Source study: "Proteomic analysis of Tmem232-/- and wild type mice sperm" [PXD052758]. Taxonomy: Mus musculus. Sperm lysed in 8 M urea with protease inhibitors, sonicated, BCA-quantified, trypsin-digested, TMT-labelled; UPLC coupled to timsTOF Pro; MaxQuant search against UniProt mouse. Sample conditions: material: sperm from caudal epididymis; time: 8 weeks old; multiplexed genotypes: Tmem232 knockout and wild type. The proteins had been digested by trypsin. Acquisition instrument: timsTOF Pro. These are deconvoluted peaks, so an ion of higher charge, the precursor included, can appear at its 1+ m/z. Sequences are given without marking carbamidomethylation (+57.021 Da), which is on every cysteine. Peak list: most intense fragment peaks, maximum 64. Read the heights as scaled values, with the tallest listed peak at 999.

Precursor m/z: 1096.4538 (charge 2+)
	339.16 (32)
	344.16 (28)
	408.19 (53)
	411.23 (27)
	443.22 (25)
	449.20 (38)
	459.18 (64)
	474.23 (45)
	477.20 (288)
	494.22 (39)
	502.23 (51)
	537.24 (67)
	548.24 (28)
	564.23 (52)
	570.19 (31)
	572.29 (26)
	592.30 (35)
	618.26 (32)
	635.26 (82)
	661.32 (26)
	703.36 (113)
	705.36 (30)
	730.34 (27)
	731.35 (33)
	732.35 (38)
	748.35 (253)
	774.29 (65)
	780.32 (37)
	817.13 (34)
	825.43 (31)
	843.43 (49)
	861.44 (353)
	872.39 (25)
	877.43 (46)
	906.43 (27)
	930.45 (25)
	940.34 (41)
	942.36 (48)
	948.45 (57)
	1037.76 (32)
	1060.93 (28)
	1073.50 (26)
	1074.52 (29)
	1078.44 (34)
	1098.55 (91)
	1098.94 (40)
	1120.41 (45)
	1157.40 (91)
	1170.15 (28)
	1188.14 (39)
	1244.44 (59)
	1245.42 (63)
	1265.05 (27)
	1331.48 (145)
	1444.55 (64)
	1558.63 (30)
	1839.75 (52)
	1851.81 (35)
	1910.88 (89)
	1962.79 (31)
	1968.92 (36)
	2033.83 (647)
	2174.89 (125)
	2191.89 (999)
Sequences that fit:
1. ASPTYDLISSGCCQDETCK [firm, 99%]
Molecular formula: C87H138N24O36S3
Monoisotopic mass: 2190.8868 Da
Error: +2.9 ppm
Bond coverage: 11 of 18
Organism: Mus musculus
Precursor neutral mass: 2190.893 Da
Termini: one end was not made by the enzyme
Residues the ladder does not order: P3-D6, G11-C12, Q14-D15, T17-K19
Marked peaks: y3 = 408.19 | y4 = 537.24 | y6 = 780.32 | y7 = 940.34 | y9 = 1157.40 | y10 = 1244.44 | y11 = 1331.48 | y12 = 1444.55 | y17 = 2033.83 | y18++ = 1060.93 | b6 = 635.26 | b7 = 748.35 | b8 = 861.44 | b9 = 948.45 | y9-H2O++ = 570.19 | b4-H2O = 339.16 | b5-H2O = 502.23 | b7-H2O = 730.34 | b8-H2O = 843.43 | b9-H2O = 930.45 | b11-H2O = 1074.52 | p = 2191.89 | internal-PTYD = 477.20 | internal-PTYDLI = 703.36